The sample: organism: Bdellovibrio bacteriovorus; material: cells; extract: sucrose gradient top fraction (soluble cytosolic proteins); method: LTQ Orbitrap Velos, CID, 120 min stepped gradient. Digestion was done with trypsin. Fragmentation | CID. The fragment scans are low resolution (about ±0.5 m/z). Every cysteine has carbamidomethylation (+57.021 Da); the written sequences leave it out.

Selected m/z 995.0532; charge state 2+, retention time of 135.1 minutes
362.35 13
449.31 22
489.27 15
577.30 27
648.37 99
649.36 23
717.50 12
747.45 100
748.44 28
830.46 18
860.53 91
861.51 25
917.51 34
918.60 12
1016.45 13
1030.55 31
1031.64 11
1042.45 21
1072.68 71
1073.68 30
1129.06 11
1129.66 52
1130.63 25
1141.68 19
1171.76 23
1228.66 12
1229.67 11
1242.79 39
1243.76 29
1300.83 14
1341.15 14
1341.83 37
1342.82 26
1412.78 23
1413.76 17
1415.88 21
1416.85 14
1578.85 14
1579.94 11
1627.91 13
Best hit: ISPLYDEVIVLVAQSSQK
Match probability: 99%
PTMs: none
Calculated monoisotopic mass: 1988.0830 Da
Intensity explained: 87%
Cleavages seen: 12 of 17
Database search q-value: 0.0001
Source protein: Phosphopantetheine adenylyltransferase (coaD, Q6MQ60)
Protein positions: 25-42
Precursor neutral mass: 1988.092 Da
Assigned peaks: [(362.35, "y3+"), (449.31, "y4+"), (577.30, "y5+"), (648.37, "y6+"), (747.45, "y7+"), (860.53, "y8+"), (1072.68, "y10+"), (1171.76, "y11+"), (1300.83, "y12+"), (1415.88, "y13+"), (1578.85, "y14+"), (917.51, "b8+"), (1030.55, "b9+"), (1129.66, "b10+"), (1242.79, "b11+"), (1341.83, "b12+"), (1412.78, "b13+"), (1627.91, "b15+"), (649.36, "y6+ M+1"), (748.44, "y7+ M+1"), (861.51, "y8+ M+1"), (918.60, "b8+ M+1"), (1031.64, "b9+ M+1"), (1073.68, "y10+ M+1"), (1130.63, "b10+ M+1"), (1243.76, "b11+ M+1"), (1342.82, "b12+ M+1"), (1413.76, "b13+ M+1"), (1416.85, "y13+ M+1"), (1579.94, "y14+ M+1")]